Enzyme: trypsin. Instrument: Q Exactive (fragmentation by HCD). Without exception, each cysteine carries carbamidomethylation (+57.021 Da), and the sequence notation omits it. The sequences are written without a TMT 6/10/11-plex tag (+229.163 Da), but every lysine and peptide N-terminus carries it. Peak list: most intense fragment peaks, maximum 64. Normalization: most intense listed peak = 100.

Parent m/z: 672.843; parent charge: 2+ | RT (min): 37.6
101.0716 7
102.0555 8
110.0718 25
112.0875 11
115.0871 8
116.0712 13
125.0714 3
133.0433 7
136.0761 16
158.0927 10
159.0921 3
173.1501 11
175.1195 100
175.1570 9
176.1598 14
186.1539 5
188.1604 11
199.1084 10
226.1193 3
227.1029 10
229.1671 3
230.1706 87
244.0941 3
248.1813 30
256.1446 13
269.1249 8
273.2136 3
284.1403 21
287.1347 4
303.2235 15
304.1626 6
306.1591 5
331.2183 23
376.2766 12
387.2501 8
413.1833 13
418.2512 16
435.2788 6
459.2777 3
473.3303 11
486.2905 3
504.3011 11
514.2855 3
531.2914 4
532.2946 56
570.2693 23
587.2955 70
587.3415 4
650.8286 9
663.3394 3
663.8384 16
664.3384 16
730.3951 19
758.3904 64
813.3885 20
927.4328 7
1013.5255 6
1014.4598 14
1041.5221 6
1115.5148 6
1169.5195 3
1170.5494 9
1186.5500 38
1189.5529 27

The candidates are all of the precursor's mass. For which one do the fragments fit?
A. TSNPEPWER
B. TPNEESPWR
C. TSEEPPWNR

A, that is, TSNPEPWER.

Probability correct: 0.99
Peak identities:
Imm-E 102.0555
Imm-R-NH3 112.0875
y1-NH3 158.0927
Imm-W 159.0921
y1 175.1195
internal PE-CO 199.1084
internal PE 227.1029
cleaved tag 230.1706
internal PW-CO 256.1446
internal PW 284.1403
y2-NH3 287.1347
a1 303.2235
y2 304.1626
b1 331.2183
internal EPW 413.1833
b2 418.2512
a3 504.3011
b3-H2O 514.2855
b3 532.2946
y4-NH3 570.2693
y4 587.2955
prec-H2O++ 663.8384
prec-H2O++ isotope 664.3384
a5 730.3951
b5 758.3904
y6 813.3885
y7 927.4328
a7 1013.5255
y8 1014.4598
b7 1041.5221